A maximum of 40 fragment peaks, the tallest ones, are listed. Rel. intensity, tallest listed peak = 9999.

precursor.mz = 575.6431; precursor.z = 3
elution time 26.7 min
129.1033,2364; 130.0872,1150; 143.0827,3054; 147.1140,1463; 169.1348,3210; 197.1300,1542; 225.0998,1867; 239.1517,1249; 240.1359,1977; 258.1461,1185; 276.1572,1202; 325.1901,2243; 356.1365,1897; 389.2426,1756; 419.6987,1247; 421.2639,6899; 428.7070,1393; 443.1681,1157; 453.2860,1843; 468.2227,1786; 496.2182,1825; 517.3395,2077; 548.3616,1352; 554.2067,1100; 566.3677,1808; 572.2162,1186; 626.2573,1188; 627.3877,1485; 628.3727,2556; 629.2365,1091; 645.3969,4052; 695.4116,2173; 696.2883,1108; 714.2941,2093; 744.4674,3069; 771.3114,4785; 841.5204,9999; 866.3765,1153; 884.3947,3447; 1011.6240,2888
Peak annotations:
- 147.1140: y1 +K
- 276.1572: y2 +E
- 389.2426: y3 +L
- 517.3395: y4 +K
- 645.3969: y5 +Q
- 744.4674: y6 +V
- 841.5204: y7 +P
- 421.2639: y7^2
- 1011.6240: y9 +GL
- 143.0827: b2 +AA
- 496.2182: b5 +ESH
- 714.2941: b6 +W(+31.99)
- 771.3114: b7 +G
- 884.3947: b8 +L
- 129.1033: y1-H2O
- 130.0872: y1-NH3
- 258.1461: y2-H2O
- 627.3877: y5-H2O
- 628.3727: y5-NH3
- 468.2227: a5
- 169.1348: internal-PV-CO
- 197.1300: internal-PV
- 225.0998: internal-SH
- 325.1901: internal-PVQ
- 356.1365: internal-HW(+31.99)
- 443.1681: internal-SHW(+31.99)
- 453.2860: internal-PVQK
- 566.3677: internal-PVQKL
- 572.2162: internal-ESHW(+31.99)
- 695.4116: internal-PVQKLE
Call: AAESHW(+31.99)GLPVQKLEK, good
Precursor mass error: +10.5 ppm | Matched intensity: 86% | Backbone bonds with an ion: 11 of 14 | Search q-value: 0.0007 | Source protein: Protein SLX4IP (SLX4IP, Q5VYV7) | Measured neutral mass: 1723.907 Da

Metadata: Biological source: Homo sapiens. Sample conditions: strain: HEK293T; material: cells; genotype: stable expression of C-terminal SFB-tagged SLX4IP; treatment: mitomycin C; dose: 100 ng/ml; time: 24 h; extract: tandem affinity purification (streptavidin and S-protein beads). The enzyme used for digestion was trypsin. Instrument and fragmentation method: Q Exactive, HCD.